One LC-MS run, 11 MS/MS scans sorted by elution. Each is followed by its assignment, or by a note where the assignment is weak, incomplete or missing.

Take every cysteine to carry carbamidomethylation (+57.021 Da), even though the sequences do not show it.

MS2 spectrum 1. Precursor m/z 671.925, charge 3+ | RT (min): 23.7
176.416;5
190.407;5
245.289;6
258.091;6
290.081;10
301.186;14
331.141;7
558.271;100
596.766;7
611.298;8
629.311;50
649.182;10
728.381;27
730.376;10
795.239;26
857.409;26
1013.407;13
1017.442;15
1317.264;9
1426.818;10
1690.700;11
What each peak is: 301.186: y3 +GPK | 558.271: y5 +PC | 629.311: y6 +A | 728.381: y7 +V | 857.409: y8 +E | 1017.442: y9 +C | 795.239: b7 | 649.182: b6-NH3 | 258.091: int PC | 290.081: int CE
Peptide matches:
1. CSCNSGEMACEVAPCGPK (0.90)
Modified residues: only the fixed ones
Molecular formula: C76H124N24O30S5
Matched intensity: 76%
Bonds covered: 7 of 17

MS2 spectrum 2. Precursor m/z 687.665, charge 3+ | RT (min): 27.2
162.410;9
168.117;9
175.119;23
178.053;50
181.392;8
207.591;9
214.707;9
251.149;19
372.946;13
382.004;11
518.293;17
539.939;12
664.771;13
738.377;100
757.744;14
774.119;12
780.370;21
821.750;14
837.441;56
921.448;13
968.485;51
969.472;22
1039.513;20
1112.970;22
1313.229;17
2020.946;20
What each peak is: 175.119: y1 +R | 518.293: y4 +ELT | 738.377: y6 +GY | 837.441: y7 +V | 968.485: y8 +M | 1039.513: y9 +A | 251.149: b2 +LH | 780.370: b7
Peptide matches:
1. LHNTANENQAMVGYELTR (0.90)
Modified residues: none
Molecular formula: C86H137N27O30S
Matched intensity: 53%
Bonds covered: 8 of 17

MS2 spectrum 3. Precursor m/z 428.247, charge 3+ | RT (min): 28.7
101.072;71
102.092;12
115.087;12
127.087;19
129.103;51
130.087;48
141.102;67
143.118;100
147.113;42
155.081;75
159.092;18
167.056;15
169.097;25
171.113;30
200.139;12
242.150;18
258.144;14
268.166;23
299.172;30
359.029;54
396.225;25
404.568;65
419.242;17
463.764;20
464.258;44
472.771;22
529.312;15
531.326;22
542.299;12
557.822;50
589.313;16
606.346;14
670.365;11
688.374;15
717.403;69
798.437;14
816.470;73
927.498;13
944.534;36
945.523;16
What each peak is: 147.113: y1 +K | 531.326: y4 +RVE | 717.403: y5 +W | 816.470: y6 +V | 944.534: y7 +Q | 472.771: y7^2 | 529.312: y8^2 +L | 557.822: y9^2 +G | 606.346: y10^2 +P | 404.568: y10^3 | 169.097: b2 +AP | 129.103: y1-H2O | 130.087: y1-NH3 | 258.144: y2-H2O | 927.498: y7-NH3 | 463.764: y7-H2O^2 | 464.258: y7-NH3^2 | 141.102: a2 | 127.087: int PG-CO | 143.118: int GL-CO | 155.081: int PG | 171.113: int GL | 242.150: int LQ | 268.166: int PGL | 299.172: int GLQ | 396.225: int PGLQ | 101.072: Q immonium | 159.092: W immonium
Peptide matches:
1. APGLQVWRVEK (0.99)
Modified residues: none
Molecular formula: C59H95N17O15
Matched intensity: 84%
Bonds covered: 8 of 10

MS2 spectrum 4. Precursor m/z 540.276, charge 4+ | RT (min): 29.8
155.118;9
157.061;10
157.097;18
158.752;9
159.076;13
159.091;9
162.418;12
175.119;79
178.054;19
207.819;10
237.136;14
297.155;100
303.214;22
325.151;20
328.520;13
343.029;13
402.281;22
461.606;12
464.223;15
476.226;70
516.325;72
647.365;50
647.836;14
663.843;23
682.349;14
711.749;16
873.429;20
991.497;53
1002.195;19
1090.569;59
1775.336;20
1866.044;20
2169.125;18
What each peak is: 175.119: y1 +R | 303.214: y2 +K | 402.281: y3 +V | 516.325: y4 +N | 647.365: y5 +M | 991.497: y8 +TNE | 1090.569: y9 +V | 663.843: y11^2 +HV | 325.151: b4-NH3 | 476.226: b10-H2O^2 | 157.097: int GV | 159.076: int AS | 237.136: int HV
Peptide matches:
1. QGGVASGFQHVVTNEMNVKR (0.90)
Modified residues: none
Molecular formula: C91H148N30O29S
Matched intensity: 58%
Bonds covered: 8 of 19

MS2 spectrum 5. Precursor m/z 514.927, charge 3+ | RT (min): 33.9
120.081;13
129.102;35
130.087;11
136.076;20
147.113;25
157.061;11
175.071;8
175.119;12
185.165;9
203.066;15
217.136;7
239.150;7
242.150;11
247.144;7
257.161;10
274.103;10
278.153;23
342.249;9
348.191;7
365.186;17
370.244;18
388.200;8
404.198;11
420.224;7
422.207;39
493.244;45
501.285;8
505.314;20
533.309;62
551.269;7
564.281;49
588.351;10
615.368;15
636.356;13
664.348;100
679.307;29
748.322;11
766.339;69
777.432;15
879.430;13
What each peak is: 147.113: y1 +K | 278.153: y2 +M | 365.186: y3 +S | 422.207: y4 +G | 493.244: y5 +A | 564.281: y6 +A | 679.307: y7 +D | 766.339: y8 +S | 879.430: y9 +I | 257.161: b3 +KGA | 370.244: b4 +L | 533.309: b5 +Y | 664.348: b6 +M | 777.432: b7 +I | 129.102: y1-H2O | 130.087: y1-NH3 | 404.198: y4-H2O | 748.322: y8-H2O | 239.150: b3-H2O | 342.249: a4 | 505.314: a5 | 636.356: a6 | 175.071: int SD-CO | 203.066: int SD | 242.150: int GAL | 274.103: int SDA | 348.191: int ALY | 136.076: Y immonium
Peptide matches:
1. KGALYMISDAAGSMK (0.99)
Modified residues: none
Molecular formula: C66H111N17O21S2
Matched intensity: 86%
Bonds covered: 12 of 14

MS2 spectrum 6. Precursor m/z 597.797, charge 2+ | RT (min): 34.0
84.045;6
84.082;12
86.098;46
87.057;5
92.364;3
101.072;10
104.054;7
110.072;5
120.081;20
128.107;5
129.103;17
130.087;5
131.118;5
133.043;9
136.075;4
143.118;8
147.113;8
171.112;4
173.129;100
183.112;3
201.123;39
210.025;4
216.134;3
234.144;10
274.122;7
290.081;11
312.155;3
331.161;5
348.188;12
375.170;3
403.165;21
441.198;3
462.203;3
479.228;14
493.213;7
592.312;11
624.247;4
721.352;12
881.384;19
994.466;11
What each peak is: 147.113: y1 +K | 234.144: y2 +S | 348.188: y3 +N | 479.228: y4 +M | 592.312: y5 +I | 721.352: y6 +E | 881.384: y7 +C | 441.198: y7^2 | 994.466: y8 +I | 201.123: b2 +TV | 129.103: y1-H2O | 130.087: y1-NH3 | 216.134: y2-H2O | 331.161: y3-NH3 | 462.203: y4-NH3 | 183.112: b2-H2O | 173.129: a2 | 274.122: int IC | 290.081: int CE | 403.165: int ICE | 84.045: E-H2O immonium | 84.082: K-NH3 immonium | 86.098: L/I immonium | 87.057: N immonium | 104.054: M immonium | 133.043: C(cam) immonium
Peptide matches:
1. TVICEIMNSK (0.99)
Modified residues: only the fixed ones
Molecular formula: C49H87N13O17S2
Matched intensity: 82%
Bonds covered: 8 of 9

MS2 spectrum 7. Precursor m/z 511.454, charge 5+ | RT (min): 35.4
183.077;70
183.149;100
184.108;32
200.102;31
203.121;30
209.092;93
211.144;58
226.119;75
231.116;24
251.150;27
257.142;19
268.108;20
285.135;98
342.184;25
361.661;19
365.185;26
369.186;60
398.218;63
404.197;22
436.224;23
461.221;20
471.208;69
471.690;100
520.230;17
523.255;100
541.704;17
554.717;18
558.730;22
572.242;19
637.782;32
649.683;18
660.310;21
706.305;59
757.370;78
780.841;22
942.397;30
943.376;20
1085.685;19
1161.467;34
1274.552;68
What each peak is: 365.185: y3 +SMK | 436.224: y4 +A | 523.255: y5 +S | 660.310: y6 +H | 757.370: y7 +P | 1161.467: y10 +EDC | 1274.552: y11 +L | 637.782: y11^2 | 706.305: y12^2 +H | 471.208: y12^3 | 520.230: y13^3 +F | 200.102: b2 +AQ | 183.077: b2-NH3 | 342.184: int PLM | 398.218: int IFH
Peptide matches:
1. AQNKPLMVIFHLEDCPHSASMK (0.90)
Modified residues: only the fixed ones
Molecular formula: C111H177N31O32S3
Matched intensity: 42%
Bonds covered: 10 of 21

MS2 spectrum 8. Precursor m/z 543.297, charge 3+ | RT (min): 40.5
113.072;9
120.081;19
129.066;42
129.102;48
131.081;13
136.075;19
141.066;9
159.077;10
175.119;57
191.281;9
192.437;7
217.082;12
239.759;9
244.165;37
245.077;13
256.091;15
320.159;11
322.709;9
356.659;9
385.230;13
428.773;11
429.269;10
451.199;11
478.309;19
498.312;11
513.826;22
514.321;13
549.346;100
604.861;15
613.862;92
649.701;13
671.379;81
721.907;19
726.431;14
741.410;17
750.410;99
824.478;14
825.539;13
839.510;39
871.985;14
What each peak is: 175.119: y1 +R | 428.773: y7^2 | 478.309: y8^2 +V | 513.826: y9^2 +A | 549.346: y10^2 +A | 613.862: y11^2 +E | 671.379: y12^2 +D | 721.907: y13^2 +T | 750.410: y14^2 +G | 129.066: b2 +GA | 385.230: y3-NH3 | 498.312: y4-NH3 | 726.431: y6-NH3 | 839.510: y7-NH3 | 604.861: y11-H2O^2 | 741.410: y14-H2O^2 | 131.081: int GT-CO | 141.066: int GT-H2O | 159.077: int GT | 217.082: int TD | 245.077: int DE
Peptide matches:
1. GAGTDEAAVIEVLARR (0.99)
Modified residues: none
Molecular formula: C68H118N22O24
Matched intensity: 71%
Bonds covered: 9 of 15

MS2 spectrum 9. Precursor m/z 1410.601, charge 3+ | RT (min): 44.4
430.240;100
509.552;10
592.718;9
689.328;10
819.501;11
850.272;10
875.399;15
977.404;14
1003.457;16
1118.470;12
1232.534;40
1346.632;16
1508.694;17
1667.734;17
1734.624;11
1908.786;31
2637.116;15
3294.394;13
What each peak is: 430.240: y4 | 689.328: y6 +CV | 875.399: y8 +GE | 1003.457: y9 +Q | 1118.470: y10 +D | 1232.534: y11 +N | 1508.694: y13 +YL
Peptide matches:
1. SLSQPDFTCQLDHVSVDGCGCAEGTYLNDQGECVPASR (0.60)

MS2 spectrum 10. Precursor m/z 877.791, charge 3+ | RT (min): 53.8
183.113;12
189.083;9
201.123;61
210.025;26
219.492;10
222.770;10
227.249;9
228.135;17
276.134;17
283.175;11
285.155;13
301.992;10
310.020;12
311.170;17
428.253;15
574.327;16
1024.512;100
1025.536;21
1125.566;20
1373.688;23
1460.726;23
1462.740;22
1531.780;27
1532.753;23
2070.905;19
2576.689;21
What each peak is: 574.327: y4 | 1024.512: y8 | 1125.566: y9 +T | 1373.688: y11 +TF | 1460.726: y12 +S | 1531.780: y13 +A | 201.123: b2 +SL | 428.253: b5 +VGA | 183.113: b2-H2O | 228.135: int VGA | 276.134: int QF | 285.155: int AVN
Peptide matches:
1. SLVGAVNAQFLASTFTPESHQWIK (0.90)
Modified residues: none
Molecular formula: C121H183N31O35
Matched intensity: 61%
Bonds covered: 8 of 23

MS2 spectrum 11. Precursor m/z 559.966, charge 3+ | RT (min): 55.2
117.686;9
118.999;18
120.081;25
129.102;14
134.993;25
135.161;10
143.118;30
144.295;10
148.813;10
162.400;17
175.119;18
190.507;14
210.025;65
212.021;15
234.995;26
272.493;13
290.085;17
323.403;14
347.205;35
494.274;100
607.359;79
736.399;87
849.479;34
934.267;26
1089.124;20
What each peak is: 175.119: y1 +R | 347.205: y3 +AT | 494.274: y4 +F | 607.359: y5 +I | 736.399: y6 +E | 849.479: y7 +I | 143.118: a2 | 120.081: F immonium
Peptide matches:
1. GIGTNDSALIEIFATR (0.90)
Modified residues: none
Molecular formula: C73H120N20O25
Matched intensity: 56%
Bonds covered: 6 of 15

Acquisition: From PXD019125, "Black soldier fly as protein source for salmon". Biological source: Salmo salar. The study tested how diets with graded levels of black soldier fly larvae meal or paste, replacing part of the protein of a fishmeal and plant protein control diet, affect gut health, immune response and the skin mucus proteome of pre-smolt Atlantic salmon. Seven diets (two controls, three larvae meal levels, two larvae paste levels) were fed to triplicate tanks for seven weeks, and skin mucus from three fish per diet was analysed by label-free proteomics. Experimental condition: material: skin mucus; time: 7 weeks of feeding. Protease used: trypsin. Fragmentation was carried out by HCD, with Q Exactive as the instrument.